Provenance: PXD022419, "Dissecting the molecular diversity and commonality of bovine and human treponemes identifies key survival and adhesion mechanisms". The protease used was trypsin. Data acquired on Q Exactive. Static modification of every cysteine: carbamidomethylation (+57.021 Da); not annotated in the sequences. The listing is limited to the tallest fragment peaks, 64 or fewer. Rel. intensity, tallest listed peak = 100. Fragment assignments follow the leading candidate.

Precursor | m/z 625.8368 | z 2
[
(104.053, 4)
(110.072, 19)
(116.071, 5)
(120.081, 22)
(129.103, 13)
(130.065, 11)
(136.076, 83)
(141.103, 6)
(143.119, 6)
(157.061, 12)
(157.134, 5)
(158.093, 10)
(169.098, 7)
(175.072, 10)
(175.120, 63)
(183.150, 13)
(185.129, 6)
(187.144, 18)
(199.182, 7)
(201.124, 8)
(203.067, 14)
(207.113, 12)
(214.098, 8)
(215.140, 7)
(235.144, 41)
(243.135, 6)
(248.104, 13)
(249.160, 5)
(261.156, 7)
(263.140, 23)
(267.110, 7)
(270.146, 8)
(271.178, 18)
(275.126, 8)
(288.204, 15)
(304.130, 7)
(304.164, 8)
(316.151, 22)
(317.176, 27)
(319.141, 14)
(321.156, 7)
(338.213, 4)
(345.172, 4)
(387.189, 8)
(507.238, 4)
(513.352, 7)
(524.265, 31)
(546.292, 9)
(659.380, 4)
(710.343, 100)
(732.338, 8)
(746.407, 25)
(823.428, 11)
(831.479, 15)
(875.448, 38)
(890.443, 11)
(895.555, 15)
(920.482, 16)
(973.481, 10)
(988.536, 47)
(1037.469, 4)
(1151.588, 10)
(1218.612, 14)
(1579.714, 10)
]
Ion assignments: 136.08 is imm Y; 158.09 is y1-NH3; 175.12 is y1; 235.14 is a2; 263.14 is b2; 304.16 is y2; 546.29 is y4; 659.38 is y5; 746.41 is y6; 875.45 is y7; 988.54 is y8
Ranking:
- VYIESILEER	99%
Modifications: none
Formula: C56H91N13O19
Monoisotopic mass: 1249.6554 Da
Mass error: +2.9 ppm
Matched intensity: 35%
Precursor neutral mass: 1249.659 Da
Order taken from the database: V1-Y2, L7-E8
Likely also present: SDIAYSAAVHHEPSNPLWWYR (4+, m/z 625.55): 203.07 is b2; 316.15 is b3; 387.19 is b4; 524.27 is y3; 710.34 is y4; 823.43 is y5; 920.48 is y6; 1218.61 is y9; 1579.71 is b15